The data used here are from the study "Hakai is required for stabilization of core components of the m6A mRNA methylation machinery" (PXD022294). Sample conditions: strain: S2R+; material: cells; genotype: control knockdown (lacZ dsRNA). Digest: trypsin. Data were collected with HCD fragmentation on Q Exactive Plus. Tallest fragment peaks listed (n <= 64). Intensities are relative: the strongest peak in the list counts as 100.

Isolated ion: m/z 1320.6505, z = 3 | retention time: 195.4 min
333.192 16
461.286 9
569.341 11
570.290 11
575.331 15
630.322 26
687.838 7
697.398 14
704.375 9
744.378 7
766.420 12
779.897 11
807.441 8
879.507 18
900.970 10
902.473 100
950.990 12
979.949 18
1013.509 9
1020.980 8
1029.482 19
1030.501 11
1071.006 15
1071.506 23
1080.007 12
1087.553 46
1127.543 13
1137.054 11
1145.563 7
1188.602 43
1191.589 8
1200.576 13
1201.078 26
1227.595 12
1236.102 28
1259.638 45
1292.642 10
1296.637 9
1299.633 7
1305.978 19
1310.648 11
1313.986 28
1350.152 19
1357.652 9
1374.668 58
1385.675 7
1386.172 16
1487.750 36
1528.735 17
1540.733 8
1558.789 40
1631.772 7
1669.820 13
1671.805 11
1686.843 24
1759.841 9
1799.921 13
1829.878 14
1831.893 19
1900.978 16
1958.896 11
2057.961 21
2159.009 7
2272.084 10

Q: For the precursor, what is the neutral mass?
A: Subtract 1.00728 from the m/z and multiply the result by 3: 3958.930 Da.

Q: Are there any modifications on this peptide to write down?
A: Negative.

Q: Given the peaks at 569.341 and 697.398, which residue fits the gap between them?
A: Observed difference: 128.057. Matching residue: glutamine (Q). Residue mass: 128.059.

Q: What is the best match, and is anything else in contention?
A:
- IRGELQCLPDATATCTSAEVTLQALDATGQPTENKWK - 99%

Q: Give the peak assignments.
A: y2 (333.192), y3 (461.286), y4 (575.331), y5 (704.375), y7 (902.473), y9 (1087.553), y10 (1188.602), y11 (1259.638), y11^2+ (630.322), y12 (1374.668), y12^2+ (687.838), y13 (1487.750), y13^2+ (744.378), y14 (1558.789), y14^2+ (779.897), y15 (1686.843), y16 (1799.921), y17 (1900.978), y17^2+ (950.990), y24^2+ (1296.637), b5 (569.341), b6 (697.398), b20^2+ (1030.501), y8-NH3 (1013.509), y15-NH3 (1669.820), internal PTENK (570.290)